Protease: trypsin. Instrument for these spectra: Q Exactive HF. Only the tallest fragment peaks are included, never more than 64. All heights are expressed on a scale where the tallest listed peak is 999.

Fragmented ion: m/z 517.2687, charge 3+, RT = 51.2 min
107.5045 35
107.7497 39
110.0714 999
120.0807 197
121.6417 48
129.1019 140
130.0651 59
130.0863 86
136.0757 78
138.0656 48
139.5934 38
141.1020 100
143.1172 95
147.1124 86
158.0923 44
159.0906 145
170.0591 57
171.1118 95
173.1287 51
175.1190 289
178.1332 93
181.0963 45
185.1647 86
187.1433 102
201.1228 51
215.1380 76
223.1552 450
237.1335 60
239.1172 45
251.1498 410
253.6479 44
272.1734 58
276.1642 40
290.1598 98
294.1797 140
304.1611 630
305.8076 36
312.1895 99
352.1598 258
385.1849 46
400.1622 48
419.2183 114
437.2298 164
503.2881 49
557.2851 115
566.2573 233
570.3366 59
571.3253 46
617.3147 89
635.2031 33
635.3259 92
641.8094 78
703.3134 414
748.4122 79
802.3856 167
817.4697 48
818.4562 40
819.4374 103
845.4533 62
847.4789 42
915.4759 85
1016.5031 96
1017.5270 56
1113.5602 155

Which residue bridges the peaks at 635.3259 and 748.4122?
Between the peaks lies a gap of 113.0863, matching leucine or isoleucine (L/I), for which the residue mass is 113.0841.

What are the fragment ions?
y1 (175.12), y2 (304.16), y4 (566.26), y5 (703.31), y5^2 (352.16), y6 (802.39), y7 (915.48), y8 (1016.50), y9 (1113.56), y9^2 (557.29), b2 (251.15), b3 (437.23), b5 (635.33), b6 (748.41), b7 (847.48), y1-NH3 (158.09), y10-NH3^2 (641.81), b3-H2O (419.22), b5-H2O (617.31), a2 (223.16), int TL-CO (187.14), int TL (215.14), int VH (237.13), int PTL-H2O (294.18), int PTL (312.19), int WPT (385.18), int HFD (400.16), H immonium (110.07), F immonium (120.08), W immonium (159.09)

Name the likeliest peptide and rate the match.
- HLWPTLVHFDER [firm, 99%]

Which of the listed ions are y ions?
y1, y2, y4, y5, y6, y7, y8 and y9.

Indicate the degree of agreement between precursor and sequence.
The m/z calculates to 517.2685, so the error is +0.3 ppm.

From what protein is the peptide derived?
Nephrocystin 3-like N-terminal domain-containing protein (ASPBRDRAFT_162737, A0A1L9U5M6), residues 1305 to 1316.

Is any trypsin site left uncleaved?
None were missed.